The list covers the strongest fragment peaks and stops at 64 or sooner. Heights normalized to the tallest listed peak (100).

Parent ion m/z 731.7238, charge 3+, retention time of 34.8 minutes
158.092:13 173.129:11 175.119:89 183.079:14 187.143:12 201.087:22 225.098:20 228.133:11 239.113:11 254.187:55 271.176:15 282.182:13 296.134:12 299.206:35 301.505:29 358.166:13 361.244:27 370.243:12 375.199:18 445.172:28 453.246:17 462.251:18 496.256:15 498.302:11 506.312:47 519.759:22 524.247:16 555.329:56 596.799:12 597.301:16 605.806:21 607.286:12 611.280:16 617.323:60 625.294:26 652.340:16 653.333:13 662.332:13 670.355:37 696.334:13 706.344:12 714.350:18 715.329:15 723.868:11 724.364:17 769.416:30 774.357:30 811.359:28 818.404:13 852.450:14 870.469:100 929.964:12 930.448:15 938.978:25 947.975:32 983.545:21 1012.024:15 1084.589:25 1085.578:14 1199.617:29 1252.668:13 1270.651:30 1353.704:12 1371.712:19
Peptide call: [Carbamidomethyl]-LKAEVSHTADTITVDGHTIK [75%] or LK[Carbamidomethyl]AEVSHTADTITVDGHTIK [10%] or anything else [15%]
The fragments leave the site open.
Protein match: Type I glyceraldehyde-3-phosphate dehydrogenase (gap, A0ABY6I3E6); Position in protein: 55-74; Taxon: Streptomyces peucetius; Observed mass: 2192.150 Da
Ions assigned, assuming the first:
int AE	201.09
int SH	225.10
int HT	239.11
b2-17	282.18
int GHT	296.13
b2	299.21
y3	361.24
b3	370.24
b8-18^2+	453.25
b8^2+	462.25
y4	498.30
y5	555.33
b11-18^2+	596.80
b11-17^2+	597.30
b11^2+	605.81
y6-18	652.34
y6-17	653.33
y6	670.36
y7	769.42
y8-18	852.45
y8	870.47
y18-18^2+	938.98
y18^2+	947.98
y9	983.55
y19^2+	1012.02
y10	1084.59
y11	1199.62
y12-18	1252.67
y12	1270.65
y13-18	1353.70
y13	1371.71

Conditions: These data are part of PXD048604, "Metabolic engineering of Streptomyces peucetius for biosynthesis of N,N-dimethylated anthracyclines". The sample was sourced from Streptomyces peucetius subsp. caesius. Cleavage enzyme: trypsin. Instrument: Q Exactive HF (fragmentation by HCD).